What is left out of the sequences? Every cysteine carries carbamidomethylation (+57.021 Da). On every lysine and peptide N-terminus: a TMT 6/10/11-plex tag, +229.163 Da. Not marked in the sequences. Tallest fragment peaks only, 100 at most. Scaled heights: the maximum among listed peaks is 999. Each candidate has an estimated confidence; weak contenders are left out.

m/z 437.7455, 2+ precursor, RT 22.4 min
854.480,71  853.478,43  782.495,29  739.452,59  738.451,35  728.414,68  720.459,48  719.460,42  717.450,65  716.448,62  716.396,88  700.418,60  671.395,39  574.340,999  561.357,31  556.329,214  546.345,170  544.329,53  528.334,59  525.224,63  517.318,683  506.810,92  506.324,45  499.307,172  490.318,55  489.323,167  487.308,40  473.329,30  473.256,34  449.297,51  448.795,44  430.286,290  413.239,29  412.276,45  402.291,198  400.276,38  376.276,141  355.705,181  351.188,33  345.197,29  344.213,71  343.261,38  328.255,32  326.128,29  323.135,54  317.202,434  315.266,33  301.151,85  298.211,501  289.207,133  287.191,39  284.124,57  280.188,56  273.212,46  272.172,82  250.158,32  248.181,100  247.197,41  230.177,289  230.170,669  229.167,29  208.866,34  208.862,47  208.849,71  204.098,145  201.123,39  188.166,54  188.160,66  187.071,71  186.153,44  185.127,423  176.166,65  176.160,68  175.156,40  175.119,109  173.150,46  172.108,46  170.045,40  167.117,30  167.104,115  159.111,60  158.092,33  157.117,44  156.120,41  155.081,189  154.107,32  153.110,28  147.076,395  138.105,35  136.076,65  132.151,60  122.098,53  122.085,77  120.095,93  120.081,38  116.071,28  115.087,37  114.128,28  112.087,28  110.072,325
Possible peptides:
* SLSGPGQ (0.99)
Modified residues: only the fixed ones; Formula: C34[13C]4H64N9[15N]O13; Calculated mass: 873.4759 Da; Share of listed intensity explained: 47%; Protein: Actin-related protein 2/3 complex subunit 3 (ARPC3, O15145); Position in protein: 172-178; Protein's organism: Homo sapiens; Observed mass: 873.476 Da
Marked peaks:
y1: 147.076
y2-NH3: 187.071
y2: 204.098
intact tag: 230.170
y3-NH3: 284.124
a1: 289.207
y3: 301.151
b1: 317.202
a2: 402.291
b2-H2O: 412.276
b2: 430.286
a3: 489.323
b3-H2O: 499.307
b3: 517.318
a4: 546.345
b4-H2O: 556.329
b4: 574.340
b5: 671.395
a6: 700.418
b6: 728.414

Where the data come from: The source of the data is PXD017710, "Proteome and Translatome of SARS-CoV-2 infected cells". Material from Homo sapiens was analysed. Experimental condition: run type: fraction series; material: cells; fraction: 4. The proteins underwent trypsin digestion. The spectra come from Q Exactive HF, and fragmentation was by HCD.